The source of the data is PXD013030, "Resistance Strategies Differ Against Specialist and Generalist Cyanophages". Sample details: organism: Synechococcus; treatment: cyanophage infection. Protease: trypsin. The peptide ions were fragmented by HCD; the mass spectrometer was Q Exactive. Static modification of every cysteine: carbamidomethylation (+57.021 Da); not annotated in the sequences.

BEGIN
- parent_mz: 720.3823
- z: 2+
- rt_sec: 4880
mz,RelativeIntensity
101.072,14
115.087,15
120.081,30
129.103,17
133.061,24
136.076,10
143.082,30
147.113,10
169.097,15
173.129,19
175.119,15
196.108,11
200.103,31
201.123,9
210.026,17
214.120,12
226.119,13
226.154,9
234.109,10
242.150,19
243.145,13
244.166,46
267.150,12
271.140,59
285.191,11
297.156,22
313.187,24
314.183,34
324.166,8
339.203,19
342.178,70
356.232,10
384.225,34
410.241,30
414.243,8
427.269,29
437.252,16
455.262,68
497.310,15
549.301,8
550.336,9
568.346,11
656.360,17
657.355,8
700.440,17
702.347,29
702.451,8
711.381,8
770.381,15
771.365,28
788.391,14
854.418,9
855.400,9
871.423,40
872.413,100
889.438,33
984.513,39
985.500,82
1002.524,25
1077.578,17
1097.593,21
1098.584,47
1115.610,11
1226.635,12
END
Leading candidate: AAAGALITN(-17.03)TNSQPK
Confidence: 30%
Could also be: AAAGALITNTN(-17.03)SQPK, 30%; AAAGALITNTNSQ(-17.03)PK, 5%
The doubt is over which residue is modified.
Assigned peaks, assuming the first: 101.072 [imm Q], 115.087 [a2], 129.103 [y1-H2O], 143.082 [b2], 147.113 [y1], 196.108 [b3-H2O], 200.103 [int(AAG)], 214.120 [b3], 226.119 [int(QP)], 226.154 [y2-H2O], 242.150 [int(GAL)], 243.145 [a4], 244.166 [y2], 271.140 [b4], 313.187 [int(AGAL)], 314.183 [a5], 324.166 [b5-H2O], 342.178 [b5], 427.269 [a6], 437.252 [b6-H2O], 455.262 [b6], 550.336 [b7-H2O], 568.346 [b7], 711.381 [precursor-H2O^2+], 771.365 [y7], 872.413 [y8], 985.500 [y9], 1098.584 [y10], 1226.635 [y12]